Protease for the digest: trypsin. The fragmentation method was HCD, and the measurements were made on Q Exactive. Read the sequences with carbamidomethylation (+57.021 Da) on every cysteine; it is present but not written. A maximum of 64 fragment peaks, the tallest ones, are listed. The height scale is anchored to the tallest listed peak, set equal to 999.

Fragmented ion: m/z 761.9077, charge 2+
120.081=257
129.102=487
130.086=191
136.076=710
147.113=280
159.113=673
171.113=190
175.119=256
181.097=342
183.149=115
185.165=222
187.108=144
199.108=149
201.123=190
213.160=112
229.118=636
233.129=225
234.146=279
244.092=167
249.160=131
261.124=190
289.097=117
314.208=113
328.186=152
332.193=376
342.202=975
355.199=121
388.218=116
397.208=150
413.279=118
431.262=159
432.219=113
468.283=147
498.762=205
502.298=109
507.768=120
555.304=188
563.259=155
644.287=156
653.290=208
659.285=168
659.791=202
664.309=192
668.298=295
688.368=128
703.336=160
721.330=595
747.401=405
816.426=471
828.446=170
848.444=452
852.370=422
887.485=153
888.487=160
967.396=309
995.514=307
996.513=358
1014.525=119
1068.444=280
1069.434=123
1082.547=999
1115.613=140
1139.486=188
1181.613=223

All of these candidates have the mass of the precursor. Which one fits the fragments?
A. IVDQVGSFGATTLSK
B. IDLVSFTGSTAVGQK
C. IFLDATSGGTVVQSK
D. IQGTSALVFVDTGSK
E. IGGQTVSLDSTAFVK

IDLVSFTGSTAVGQK, labeled B.

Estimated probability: 0.99
What each peak is: y11 at 1082.547, b3 at 342.202, b2 at 229.118, y1-H2O at 129.102, y9 at 848.444, y8 at 747.401, y3 at 332.193, y10+i at 996.513, y10 at 995.514, y1 at 147.113, immonium F at 120.081, y12 at 1181.613, y1-NH3 at 130.086, a2 at 201.123, y4 at 431.262, internal DLV at 328.186, a3 at 314.208, y5 at 502.298